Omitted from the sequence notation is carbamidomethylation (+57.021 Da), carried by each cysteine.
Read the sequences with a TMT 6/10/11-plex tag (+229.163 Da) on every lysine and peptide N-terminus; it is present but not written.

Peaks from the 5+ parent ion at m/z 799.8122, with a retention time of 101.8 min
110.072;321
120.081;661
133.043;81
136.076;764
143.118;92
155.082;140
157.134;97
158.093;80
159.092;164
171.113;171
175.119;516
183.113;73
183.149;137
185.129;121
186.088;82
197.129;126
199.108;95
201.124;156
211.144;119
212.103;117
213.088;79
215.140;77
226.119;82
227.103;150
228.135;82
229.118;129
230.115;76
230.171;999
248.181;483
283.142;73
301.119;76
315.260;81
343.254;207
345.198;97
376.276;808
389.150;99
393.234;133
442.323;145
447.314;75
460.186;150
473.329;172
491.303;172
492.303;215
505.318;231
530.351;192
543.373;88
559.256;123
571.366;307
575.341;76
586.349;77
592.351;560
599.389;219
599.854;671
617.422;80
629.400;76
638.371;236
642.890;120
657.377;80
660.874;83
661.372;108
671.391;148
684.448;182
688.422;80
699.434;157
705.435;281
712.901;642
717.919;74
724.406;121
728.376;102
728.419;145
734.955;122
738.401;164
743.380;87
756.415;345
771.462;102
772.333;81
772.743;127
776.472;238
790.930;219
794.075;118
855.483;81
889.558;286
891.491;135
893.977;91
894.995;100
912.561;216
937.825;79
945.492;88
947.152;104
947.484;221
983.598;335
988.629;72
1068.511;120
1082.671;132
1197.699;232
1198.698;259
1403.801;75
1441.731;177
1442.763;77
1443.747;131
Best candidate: LVEIDIAVDPCEGTNLCAYGQPGSM[Oxidation]AVLAISEK
Posterior probability: 98%
Mods: oxidation on M25
Chemical formula: C167[13C]8H286N40[15N]2O57S3
Intensity explained: 38%
Bond coverage: 16 of 32
Protein: D-fructose 1,6-bisphosphatase class 2/sedoheptulose 1,7-bisphosphatase (Synpcc7942_0505, Q31QY2)
Location: 89-121
Measured neutral mass: 3994.025 Da
Residues whose order the peaks leave open: D5-I6, P10-Q21, P22-A26
Annotated peaks: 376.276 -> y1, 505.318 -> y2, 592.351 -> y3, 705.435 -> y4, 776.472 -> y5, 889.558 -> y6, 988.629 -> y7, 724.406 -> y12(2+), 343.254 -> b1, 442.323 -> b2, 571.366 -> b3, 684.448 -> b4, 912.561 -> b6, 983.598 -> b7, 1082.671 -> b8, 1197.699 -> b9, 315.260 -> a1, 543.373 -> a3, 283.142 -> internal GQP, 389.150 -> internal PGSM[Oxidation], 460.186 -> internal PGSM[Oxidation]A, 559.256 -> internal PGSM[Oxidation]AV, 133.043 -> immonium C(cam), 136.076 -> immonium Y, 230.171 -> whole tag, 1198.698 -> b9 iso1

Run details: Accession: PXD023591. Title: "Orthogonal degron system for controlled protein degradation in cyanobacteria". This one is from Synechococcus elongatus PCC 7942 = FACHB-805. Experimental condition: strain: PCC 7942; method: TMT labelling, nanoLC-MS/MS Q Exactive HF-X, HCD DDA; mixed conditions: uninduced, 2 h induced, 4 h induced degron system (3 replicates each). The peptides come from proteins digested with trypsin.